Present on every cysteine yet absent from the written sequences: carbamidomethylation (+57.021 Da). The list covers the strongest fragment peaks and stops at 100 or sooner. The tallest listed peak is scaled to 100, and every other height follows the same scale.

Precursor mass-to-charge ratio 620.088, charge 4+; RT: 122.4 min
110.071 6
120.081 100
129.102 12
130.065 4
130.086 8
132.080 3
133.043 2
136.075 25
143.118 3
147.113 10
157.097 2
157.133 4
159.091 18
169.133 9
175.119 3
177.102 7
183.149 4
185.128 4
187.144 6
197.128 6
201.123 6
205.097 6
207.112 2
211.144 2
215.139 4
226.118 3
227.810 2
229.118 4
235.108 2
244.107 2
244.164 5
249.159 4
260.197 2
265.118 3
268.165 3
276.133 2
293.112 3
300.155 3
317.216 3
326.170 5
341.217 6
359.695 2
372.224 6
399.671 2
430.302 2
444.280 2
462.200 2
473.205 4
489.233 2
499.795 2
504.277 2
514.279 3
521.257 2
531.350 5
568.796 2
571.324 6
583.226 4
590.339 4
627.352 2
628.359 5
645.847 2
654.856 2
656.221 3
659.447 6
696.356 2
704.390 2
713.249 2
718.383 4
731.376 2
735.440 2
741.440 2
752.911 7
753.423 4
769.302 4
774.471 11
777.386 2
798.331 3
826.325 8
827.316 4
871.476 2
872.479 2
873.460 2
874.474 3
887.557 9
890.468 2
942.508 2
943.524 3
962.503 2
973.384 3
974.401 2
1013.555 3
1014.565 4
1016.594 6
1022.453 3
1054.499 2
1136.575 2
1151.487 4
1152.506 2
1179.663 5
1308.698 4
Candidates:
1) FHHVPLYLEWAPIGVFGAAPQK (0.90)
Backbone bonds with an ion: 8 of 21; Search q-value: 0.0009; From protein: Probable RNA-binding protein 19 (Rbm19, Q8R3C6)
What each peak is: y1 (147.113), y3 (372.224), y6 (571.324), y7 (718.383), y7++ (359.695), y9 (874.474), b4 (521.257), b8++ (504.277), b9 (1136.575), b9++ (568.796), y1-H2O (129.102), y1-NH3 (130.086), b15-H2O++ (871.476), PIG internal (268.165), FGA internal (276.133), immonium H (110.071), immonium F (120.081), immonium Y (136.075), immonium W (159.091)

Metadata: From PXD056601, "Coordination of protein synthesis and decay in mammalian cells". Derived from Mus musculus. Peptides were generated by digestion with trypsin. These are HCD spectra acquired on Orbitrap Exploris 480.